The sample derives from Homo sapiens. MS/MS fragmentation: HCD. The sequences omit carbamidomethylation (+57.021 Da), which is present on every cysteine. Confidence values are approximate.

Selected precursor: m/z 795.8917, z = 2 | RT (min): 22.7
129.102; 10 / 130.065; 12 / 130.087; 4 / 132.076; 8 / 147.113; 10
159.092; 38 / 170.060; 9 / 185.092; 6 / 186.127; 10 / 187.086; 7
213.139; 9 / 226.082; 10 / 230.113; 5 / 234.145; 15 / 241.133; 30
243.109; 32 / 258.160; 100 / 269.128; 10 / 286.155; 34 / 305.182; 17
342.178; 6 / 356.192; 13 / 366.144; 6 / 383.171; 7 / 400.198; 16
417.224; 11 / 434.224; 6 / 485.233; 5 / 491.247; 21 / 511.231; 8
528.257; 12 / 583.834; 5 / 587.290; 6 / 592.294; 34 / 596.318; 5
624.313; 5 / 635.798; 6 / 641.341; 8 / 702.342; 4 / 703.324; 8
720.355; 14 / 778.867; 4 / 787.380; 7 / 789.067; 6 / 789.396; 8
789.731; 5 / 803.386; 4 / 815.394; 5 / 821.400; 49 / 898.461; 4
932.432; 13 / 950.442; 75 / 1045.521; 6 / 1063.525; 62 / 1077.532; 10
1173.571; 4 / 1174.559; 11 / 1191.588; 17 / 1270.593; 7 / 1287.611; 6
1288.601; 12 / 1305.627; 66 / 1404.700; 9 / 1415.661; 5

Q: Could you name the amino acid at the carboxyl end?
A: Lysine (K)

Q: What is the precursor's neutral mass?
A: Using (m/z − 1.00728) × 2, the mass is 1589.769 Da.

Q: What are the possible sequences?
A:
* WVNQLETQTGEASK, probability 99%

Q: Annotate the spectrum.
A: 147.113 is y1, 234.145 is y2, 305.182 is y3, 434.224 is y4, 491.247 is y5, 592.294 is y6, 720.355 is y7, 821.400 is y8, 950.442 is y9, 1063.525 is y10, 1191.588 is y11, 1305.627 is y12, 1404.700 is y13, 286.155 is b2, 400.198 is b3, 528.257 is b4, 641.341 is b5, 129.102 is y1-H2O, 130.087 is y1-NH3, 702.342 is y7-H2O, 703.324 is y7-NH3, 803.386 is y8-H2O, 932.432 is y9-H2O, 1045.521 is y10-H2O, 1173.571 is y11-H2O, 1174.559 is y11-NH3, 587.290 is y11-H2O^2+, 1287.611 is y12-H2O, 1288.601 is y12-NH3, 383.171 is b3-NH3, 511.231 is b4-NH3, 624.313 is b5-NH3, 258.160 is a2, 787.380 is parent-NH3^2+, 230.113 is int TQ, 243.109 is int NQ, 342.178 is int VNQ, 356.192 is int NQL, 485.233 is int NQLE, 159.092 is W immonium

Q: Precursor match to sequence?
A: The computed m/z is 795.8916; the error is therefore +0.2 ppm.

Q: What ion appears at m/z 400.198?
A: The ion at m/z 400.198 is b3, corresponding to the first 3 residues (WVN), charge 1+.